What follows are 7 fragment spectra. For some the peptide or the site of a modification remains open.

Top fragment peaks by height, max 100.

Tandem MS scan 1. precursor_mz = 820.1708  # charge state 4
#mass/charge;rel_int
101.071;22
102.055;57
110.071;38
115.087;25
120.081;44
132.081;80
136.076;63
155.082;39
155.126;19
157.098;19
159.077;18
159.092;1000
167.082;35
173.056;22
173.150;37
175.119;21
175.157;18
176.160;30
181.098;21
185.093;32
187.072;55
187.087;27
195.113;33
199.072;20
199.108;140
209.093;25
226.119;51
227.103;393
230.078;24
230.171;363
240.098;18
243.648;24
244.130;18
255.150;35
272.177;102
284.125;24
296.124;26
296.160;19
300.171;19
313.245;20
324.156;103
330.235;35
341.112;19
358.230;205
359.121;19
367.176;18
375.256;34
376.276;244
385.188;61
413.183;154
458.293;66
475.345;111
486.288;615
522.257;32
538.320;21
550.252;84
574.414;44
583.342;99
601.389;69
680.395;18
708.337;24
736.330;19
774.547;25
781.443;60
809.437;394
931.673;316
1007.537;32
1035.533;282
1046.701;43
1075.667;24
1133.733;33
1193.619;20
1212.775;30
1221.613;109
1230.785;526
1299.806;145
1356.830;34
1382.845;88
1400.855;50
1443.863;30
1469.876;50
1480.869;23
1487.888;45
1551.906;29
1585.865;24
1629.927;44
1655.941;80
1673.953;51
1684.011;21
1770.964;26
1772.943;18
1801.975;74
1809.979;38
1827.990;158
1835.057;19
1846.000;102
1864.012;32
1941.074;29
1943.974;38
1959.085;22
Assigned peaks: {"imm. Q": 101.071, "imm. E": 102.055, "PS-CO internal": 157.098, "GE-CO internal": 159.077, "imm. W": 159.092, "PS-H2O internal": 167.082, "GD internal": 173.056, "PS internal": 185.093, "GE internal": 187.072, "PP internal": 195.113, "PE-CO internal": 199.108, "PE-H2O internal": 209.093, "QP internal": 226.119, "PE internal": 227.103, "GDG internal": 230.078, "tag ion": 230.171, "WI-CO internal": 272.177, "WI internal": 300.171, "PPE internal": 324.156, "a1": 330.235, "b1": 358.230, "GDGE internal": 359.121, "y1": 376.276, "PEW internal": 413.183, "a2": 458.293, "y2": 475.345, "b2": 486.288, "PPEPE internal": 550.252, "y3": 574.414, "b3": 583.342, "b4": 680.395, "PPEPEW internal": 736.330, "a5": 781.443, "b5": 809.437, "y4": 931.673, "a7": 1007.537, "b7": 1035.533, "y5": 1046.701, "y6": 1133.733, "a8": 1193.619, "y7-H2O": 1212.775, "b8": 1221.613, "y7": 1230.785, "y8-H3PO4": 1299.806, "y9-H3PO4": 1400.855, "y10-H3PO4": 1487.888, "y10": 1585.865, "y12-H3PO4": 1673.953, "y14-H3PO4": 1846.000, "y14": 1943.974, "y15-H3PO4": 1959.085}
Sequence: (tmt)-QQPPEPEWIGDGESTS(ph)PSDK(tmt)VVK(tmt) (good, 95%)

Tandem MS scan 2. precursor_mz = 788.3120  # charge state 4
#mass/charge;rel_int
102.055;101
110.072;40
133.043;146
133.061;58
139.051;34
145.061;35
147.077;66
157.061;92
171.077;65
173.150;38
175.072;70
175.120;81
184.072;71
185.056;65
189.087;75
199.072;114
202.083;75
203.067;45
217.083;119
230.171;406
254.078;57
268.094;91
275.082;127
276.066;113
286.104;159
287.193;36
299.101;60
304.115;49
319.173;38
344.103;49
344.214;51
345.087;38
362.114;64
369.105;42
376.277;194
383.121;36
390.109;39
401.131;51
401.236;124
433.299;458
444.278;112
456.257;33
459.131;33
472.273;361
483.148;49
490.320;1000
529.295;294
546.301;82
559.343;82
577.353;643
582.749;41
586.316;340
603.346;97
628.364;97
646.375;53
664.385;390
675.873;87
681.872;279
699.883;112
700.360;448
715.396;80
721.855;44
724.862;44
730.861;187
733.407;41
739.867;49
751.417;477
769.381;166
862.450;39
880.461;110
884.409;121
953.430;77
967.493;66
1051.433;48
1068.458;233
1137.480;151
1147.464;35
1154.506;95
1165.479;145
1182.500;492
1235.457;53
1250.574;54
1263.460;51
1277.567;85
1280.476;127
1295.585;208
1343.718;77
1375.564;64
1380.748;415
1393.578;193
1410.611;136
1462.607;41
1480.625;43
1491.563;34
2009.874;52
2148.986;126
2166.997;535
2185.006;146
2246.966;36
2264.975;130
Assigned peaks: {"imm. E": 102.055, "imm. C(cam)": 133.043, "SG internal": 145.061, "SS-CO internal": 147.077, "SS-H2O internal": 157.061, "ST-H2O internal": 171.077, "SS internal": 175.072, "NS-H2O internal": 184.072, "DS-H2O internal": 185.056, "ST internal": 189.087, "TD-H2O internal": 199.072, "NS internal": 202.083, "DS internal": 203.067, "TD internal": 217.083, "tag ion": 230.171, "C(cam)N internal": 275.082, "DC(cam) internal": 276.066, "DST-H2O internal": 286.104, "b1": 287.193, "DST internal": 304.115, "C(cam)NS-H2O internal": 344.103, "b2": 344.214, "C(cam)NS internal": 362.114, "y1": 376.277, "DC(cam)N internal": 390.109, "b3": 401.236, "y2": 433.299, "a4": 444.278, "b4": 472.273, "y3": 490.320, "b5": 529.295, "y4-H2O": 559.343, "y4": 577.353, "b6": 586.316, "y5-H2O": 646.375, "y5": 664.385, "b7": 700.360, "y6-H2O": 733.407, "y6": 751.417, "b8-H3PO4": 769.381, "y7-H2O": 862.450, "y7": 880.461, "b9-H3PO4": 884.409, "y8": 967.493, "b12-H3PO4": 1280.476}
Sequence: (tmt)-GGGAGGNS(ph)DS(ph)DNLDSTDC(cam)NSESSSGGK(tmt) (good, 95%)

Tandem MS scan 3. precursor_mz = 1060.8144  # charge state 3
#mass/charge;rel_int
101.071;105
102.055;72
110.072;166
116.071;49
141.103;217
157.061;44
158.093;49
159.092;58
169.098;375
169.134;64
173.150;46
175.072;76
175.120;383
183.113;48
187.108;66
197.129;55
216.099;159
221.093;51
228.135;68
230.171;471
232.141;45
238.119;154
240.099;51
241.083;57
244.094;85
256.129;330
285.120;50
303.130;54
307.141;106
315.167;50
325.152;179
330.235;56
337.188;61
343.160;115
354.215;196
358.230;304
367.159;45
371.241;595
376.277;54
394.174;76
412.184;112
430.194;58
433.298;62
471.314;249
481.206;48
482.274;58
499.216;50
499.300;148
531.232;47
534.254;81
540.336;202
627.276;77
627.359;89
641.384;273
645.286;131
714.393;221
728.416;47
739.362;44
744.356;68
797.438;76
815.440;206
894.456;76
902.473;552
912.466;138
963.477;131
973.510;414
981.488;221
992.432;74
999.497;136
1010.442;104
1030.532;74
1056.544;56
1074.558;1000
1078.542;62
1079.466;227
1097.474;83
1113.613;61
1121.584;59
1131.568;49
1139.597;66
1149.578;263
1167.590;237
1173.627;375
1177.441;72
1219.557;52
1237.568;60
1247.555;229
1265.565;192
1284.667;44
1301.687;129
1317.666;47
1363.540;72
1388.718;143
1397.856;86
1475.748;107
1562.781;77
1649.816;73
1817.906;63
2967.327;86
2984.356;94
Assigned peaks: {"imm. Q": 101.071, "PA-CO internal": 141.103, "SS-H2O internal": 157.061, "y1-NH3": 158.093, "PA internal": 169.098, "PV-CO internal": 169.134, "SS internal": 175.072, "y1": 175.120, "PV internal": 197.129, "SQ internal": 216.099, "QV internal": 228.135, "tag ion": 230.171, "SPA-H2O internal": 238.119, "SPA internal": 256.129, "SSQ-H2O internal": 285.120, "SSQ internal": 303.130, "SQV internal": 315.167, "a1": 330.235, "PAPA internal": 337.188, "PASS internal": 343.160, "y3-NH3": 354.215, "b1": 358.230, "y3": 371.241, "PASSS internal": 430.194, "b2": 471.314, "y4-NH3": 482.274, "y4": 499.300, "b3-H3PO4": 540.336, "y5": 627.359, "b4-H3PO4": 641.384, "y6": 714.393, "b5-H3PO4": 728.416, "b4": 739.362, "y7": 815.440, "y8": 902.473, "y9": 973.510, "b7-H3PO4": 1010.442, "y10-H2O": 1056.544, "y10": 1074.558, "b8-H3PO4": 1097.474, "y11": 1173.627, "b8-H2O": 1177.441, "b10-H3PO4": 1265.565, "y12-NH3": 1284.667, "y12": 1301.687, "b10": 1363.540, "y13": 1388.718, "y14": 1475.748, "y15": 1562.781, "y16": 1649.816, "y18": 1817.906}
Sequence: (tmt)-QLS(ph)TSS(ph)DSPAPASSSSQVTASTSQQPVR (tentative, 55%); or (tmt)-QLS(ph)TSSDS(ph)PAPASSSSQVTASTSQQPVR (speculative, 25%); or (tmt)-QLST(ph)SS(ph)DSPAPASSSSQVTASTSQQPVR (speculative, 5%)
Same sequence; the site is what is uncertain.

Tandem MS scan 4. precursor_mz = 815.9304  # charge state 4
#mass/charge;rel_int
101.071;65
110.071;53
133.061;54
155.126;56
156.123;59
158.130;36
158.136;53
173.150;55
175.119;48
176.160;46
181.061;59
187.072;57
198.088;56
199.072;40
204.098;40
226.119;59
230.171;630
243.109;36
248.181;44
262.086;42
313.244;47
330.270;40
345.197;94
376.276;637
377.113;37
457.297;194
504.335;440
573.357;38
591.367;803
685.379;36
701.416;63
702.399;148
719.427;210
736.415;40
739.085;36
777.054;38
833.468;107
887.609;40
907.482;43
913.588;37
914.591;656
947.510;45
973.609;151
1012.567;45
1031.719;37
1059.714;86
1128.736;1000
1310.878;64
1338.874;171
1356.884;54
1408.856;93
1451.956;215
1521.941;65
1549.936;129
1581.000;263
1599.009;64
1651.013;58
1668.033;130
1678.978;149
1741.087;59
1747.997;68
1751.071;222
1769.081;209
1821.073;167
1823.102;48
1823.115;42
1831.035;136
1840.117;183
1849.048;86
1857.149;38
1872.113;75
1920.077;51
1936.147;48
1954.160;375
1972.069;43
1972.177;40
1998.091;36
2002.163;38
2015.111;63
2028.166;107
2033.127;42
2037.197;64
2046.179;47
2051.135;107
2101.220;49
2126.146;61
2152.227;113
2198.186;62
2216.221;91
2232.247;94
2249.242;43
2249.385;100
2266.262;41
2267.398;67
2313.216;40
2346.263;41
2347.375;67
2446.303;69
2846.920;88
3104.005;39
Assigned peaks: {"imm. Q": 101.071, "tag ion": 230.171, "NQ internal": 243.109, "NM(ox) internal": 262.086, "b1": 345.197, "y1": 376.276, "NM(ox)D internal": 377.113, "y2": 504.335, "y3-H2O": 573.357, "y3": 591.367, "y4-H2O": 701.416, "y4-NH3": 702.399, "y4": 719.427, "y5": 833.468, "y6": 947.510, "a3": 1031.719, "b3": 1059.714, "b4-H3PO4": 1128.736, "b6-H3PO4": 1338.874, "b7-H3PO4": 1451.956, "a7": 1521.941, "b7": 1549.936, "b8-H3PO4": 1581.000, "b9-H3PO4": 1668.033, "b8": 1678.978, "b9-H2O": 1747.997, "b10-H3PO4": 1769.081, "b11-H3PO4": 1840.117, "b10-H2O": 1849.048, "b11-H2O": 1920.077, "b12-H3PO4": 1954.160, "b14-H3PO4": 2216.221}
Sequence: (tmt)-DK(tmt)K(tmt)S(ph)PLIESTANM(ox)DNNQSQK(tmt) (firm, 99%)

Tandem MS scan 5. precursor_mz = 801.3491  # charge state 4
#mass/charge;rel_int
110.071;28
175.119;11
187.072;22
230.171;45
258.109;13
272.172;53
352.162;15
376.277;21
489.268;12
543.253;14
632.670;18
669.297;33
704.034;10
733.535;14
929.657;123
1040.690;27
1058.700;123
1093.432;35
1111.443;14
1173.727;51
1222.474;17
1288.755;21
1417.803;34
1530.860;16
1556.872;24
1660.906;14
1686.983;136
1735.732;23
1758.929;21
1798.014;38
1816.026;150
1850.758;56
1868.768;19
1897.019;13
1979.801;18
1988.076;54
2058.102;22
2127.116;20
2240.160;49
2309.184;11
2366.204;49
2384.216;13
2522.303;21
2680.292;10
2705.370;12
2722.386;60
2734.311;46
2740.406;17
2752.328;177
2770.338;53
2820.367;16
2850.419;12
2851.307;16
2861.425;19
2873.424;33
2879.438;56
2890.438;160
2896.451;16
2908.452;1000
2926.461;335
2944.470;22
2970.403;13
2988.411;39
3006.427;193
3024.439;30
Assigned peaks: {"imm. H": 110.071, "y1": 175.119, "y18 2+": 1093.432, "y16-H2O": 1979.801}
Sequence: (ac)-M(ox)VSVINTVDTSHEDMIHDAQM(ox)DYYGTR (speculative, 35%); or (ac)-M(ox)VSVINTVDTSHEDM(ox)IHDAQMDYYGTR (speculative, 15%); or (tmt)-M(ox)DPNC(cam)SC(cam)ATGGSC(cam)TC(cam)TGSC(cam)K(tmt)C(cam)K(tmt) (speculative, 15%); or (ac)-MVSVINTVDTSHEDM(ox)IHDAQM(ox)DYYGTR (speculative, 10%)

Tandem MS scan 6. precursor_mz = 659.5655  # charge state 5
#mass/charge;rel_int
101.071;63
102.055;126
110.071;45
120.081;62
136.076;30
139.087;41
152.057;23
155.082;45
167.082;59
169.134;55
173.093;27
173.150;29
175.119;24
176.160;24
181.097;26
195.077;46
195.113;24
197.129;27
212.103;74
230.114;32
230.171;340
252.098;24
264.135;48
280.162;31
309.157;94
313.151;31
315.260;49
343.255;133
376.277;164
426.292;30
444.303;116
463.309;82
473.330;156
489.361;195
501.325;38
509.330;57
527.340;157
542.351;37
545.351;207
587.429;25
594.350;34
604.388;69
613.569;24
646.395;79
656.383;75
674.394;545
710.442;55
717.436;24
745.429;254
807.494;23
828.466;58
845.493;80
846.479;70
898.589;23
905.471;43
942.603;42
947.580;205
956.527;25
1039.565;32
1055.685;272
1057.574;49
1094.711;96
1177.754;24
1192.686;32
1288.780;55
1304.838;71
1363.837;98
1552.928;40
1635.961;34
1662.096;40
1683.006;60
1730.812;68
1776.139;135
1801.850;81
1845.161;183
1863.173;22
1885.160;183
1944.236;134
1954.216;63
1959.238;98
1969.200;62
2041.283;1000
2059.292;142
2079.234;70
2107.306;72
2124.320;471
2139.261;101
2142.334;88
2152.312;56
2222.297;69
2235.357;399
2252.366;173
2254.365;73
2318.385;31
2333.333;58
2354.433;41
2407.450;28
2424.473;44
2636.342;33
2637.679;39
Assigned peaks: {"imm. Q": 101.071, "imm. E": 102.055, "imm. F": 120.081, "AT-H2O internal": 155.082, "PV-CO internal": 169.134, "AT internal": 173.093, "PV internal": 197.129, "TQ-H2O internal": 212.103, "TQ internal": 230.114, "tag ion": 230.171, "a1": 315.260, "b1": 343.255, "y1": 376.277, "b2-H2O": 426.292, "b2": 444.303, "y2": 489.361, "b3-H2O": 527.340, "b3": 545.351, "y3": 604.388, "a4": 646.395, "b4-H2O": 656.383, "b4": 674.394, "a5": 717.436, "b5": 745.429, "b6-H2O": 828.466, "b6": 846.479, "y6": 947.580, "b7-H2O": 956.527, "b8-H3PO4": 1057.574, "PVS(ph)NK(tmt)K(tmt) internal": 1192.686, "y7": 1304.838, "y8": 1662.096, "y9": 1776.139, "y10-H3PO4": 1845.161, "y11-H3PO4": 1944.236, "y12-H3PO4": 2041.283, "y12": 2139.261, "y13-H3PO4": 2222.297}
Sequence: (tmt)-LTTEATQT(ph)PVS(ph)NK(tmt)K(tmt)PVFDLK(tmt) (good, 95%)

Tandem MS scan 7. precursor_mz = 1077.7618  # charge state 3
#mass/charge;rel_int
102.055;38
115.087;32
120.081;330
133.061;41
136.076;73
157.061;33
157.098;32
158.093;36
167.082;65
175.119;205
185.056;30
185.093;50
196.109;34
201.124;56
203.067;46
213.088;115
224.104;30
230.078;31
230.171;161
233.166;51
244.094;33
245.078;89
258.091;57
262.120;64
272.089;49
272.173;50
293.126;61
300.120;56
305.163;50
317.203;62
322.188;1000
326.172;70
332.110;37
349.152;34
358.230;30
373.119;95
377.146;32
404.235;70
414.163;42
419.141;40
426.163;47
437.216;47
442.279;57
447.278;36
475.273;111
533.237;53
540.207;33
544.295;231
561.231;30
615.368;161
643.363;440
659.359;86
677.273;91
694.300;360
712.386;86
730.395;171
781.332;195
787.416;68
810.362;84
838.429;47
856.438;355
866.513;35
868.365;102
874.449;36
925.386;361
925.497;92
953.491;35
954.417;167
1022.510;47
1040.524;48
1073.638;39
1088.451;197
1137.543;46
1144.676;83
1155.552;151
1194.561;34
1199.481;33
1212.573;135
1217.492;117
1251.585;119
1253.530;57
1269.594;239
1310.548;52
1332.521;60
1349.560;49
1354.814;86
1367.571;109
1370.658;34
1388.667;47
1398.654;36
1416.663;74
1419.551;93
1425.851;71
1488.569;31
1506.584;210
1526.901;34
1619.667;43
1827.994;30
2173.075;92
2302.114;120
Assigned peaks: {"imm. E": 102.055, "imm. F": 120.081, "imm. Y": 136.076, "PS-CO internal": 157.098, "y1-NH3": 158.093, "PS-H2O internal": 167.082, "y1": 175.119, "SD-H2O internal": 185.056, "PS internal": 185.093, "IS internal": 201.124, "SD internal": 203.067, "DGG internal": 230.078, "tag ion": 230.171, "DE internal": 245.078, "PC(cam) internal": 258.091, "GGF internal": 262.120, "PSD internal": 300.120, "y2-NH3": 305.163, "b1": 317.203, "y2": 322.188, "SDE internal": 332.110, "PC(cam)D internal": 373.119, "DGGF internal": 377.146, "b2": 404.235, "PSDGG internal": 414.163, "SSDE internal": 419.141, "y3": 437.216, "a3": 447.278, "b3": 475.273, "b4-H3PO4": 544.295, "PSDGGF internal": 561.231, "b5-H3PO4": 643.363, "y5-NH3": 677.273, "y5": 694.300, "b6-H3PO4": 730.395, "y6": 781.332, "b7-H3PO4": 787.416, "b6-H2O": 810.362, "y7": 868.365, "y8": 925.386, "b8-H3PO4": 954.417, "y9": 1088.451, "y10-H2O": 1199.481, "y10": 1217.492, "b11-H3PO4": 1253.530, "b12-H3PO4": 1310.548, "y11": 1332.521, "b13-H3PO4": 1367.571, "y12": 1419.551, "y13-H2O": 1488.569, "y13": 1506.584, "y14": 1619.667}
Sequence: (tmt)-SSAS(ph)VSGS(ph)PSDGGFISSDEYGSSPC(cam)DFR (fair, 65%); or (tmt)-SSAS(ph)VSGSPS(ph)DGGFISSDEYGSSPC(cam)DFR (speculative, 30%)
Same sequence; the site is what is uncertain.

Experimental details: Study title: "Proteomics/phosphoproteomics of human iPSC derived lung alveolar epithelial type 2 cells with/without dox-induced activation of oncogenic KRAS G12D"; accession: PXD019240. Source organism: Homo sapiens. Digestion protease: trypsin. Mass spectrometer used: Q Exactive HF-X. The software merged each recognised isotope cluster into one peak at charge 1.